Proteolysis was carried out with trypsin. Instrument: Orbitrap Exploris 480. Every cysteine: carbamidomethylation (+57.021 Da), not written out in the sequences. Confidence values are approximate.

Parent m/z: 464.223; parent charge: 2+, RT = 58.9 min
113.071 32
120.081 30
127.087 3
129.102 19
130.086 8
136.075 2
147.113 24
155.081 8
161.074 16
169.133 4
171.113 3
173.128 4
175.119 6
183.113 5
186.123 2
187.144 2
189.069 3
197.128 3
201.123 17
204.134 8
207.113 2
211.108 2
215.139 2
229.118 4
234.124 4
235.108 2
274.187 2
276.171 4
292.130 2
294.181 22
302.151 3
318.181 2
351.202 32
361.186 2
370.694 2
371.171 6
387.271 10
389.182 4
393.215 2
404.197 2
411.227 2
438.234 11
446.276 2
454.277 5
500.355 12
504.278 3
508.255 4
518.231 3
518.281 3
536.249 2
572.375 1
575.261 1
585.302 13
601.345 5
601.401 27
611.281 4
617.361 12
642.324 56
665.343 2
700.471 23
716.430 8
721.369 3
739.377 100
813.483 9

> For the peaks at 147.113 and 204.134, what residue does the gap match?
A residue mass of 57.021, that of glycine (G), matches the observed gap of 57.021.

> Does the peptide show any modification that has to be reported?
The answer is no.

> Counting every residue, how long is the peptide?
A total of 9 residues.

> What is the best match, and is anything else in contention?
GMPGFSFGK
ID confidence: firm, 99%

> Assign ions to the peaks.
147.113 is y1; 204.134 is y2; 351.202 is y3; 438.234 is y4; 585.302 is y5; 642.324 is y6; 739.377 is y7; 189.069 is b2; 129.102 is y1-H2O; 130.086 is y1-NH3; 186.123 is y2-H2O; 211.108 is y4-NH3^2+; 721.369 is y7-H2O; 361.186 is y7-H2O^2+; 161.074 is a2; 127.087 is int(PG-CO); 155.081 is int(PG); 207.113 is int(FS-CO); 235.108 is int(FS); 292.130 is int(GFS); 302.151 is int(PGF); 389.182 is int(PGFS); 536.249 is int(PGFSF); 120.081 is immonium F

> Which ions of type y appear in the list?
y1, y2, y3, y4, y5, y6 and y7.

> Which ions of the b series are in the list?
b2.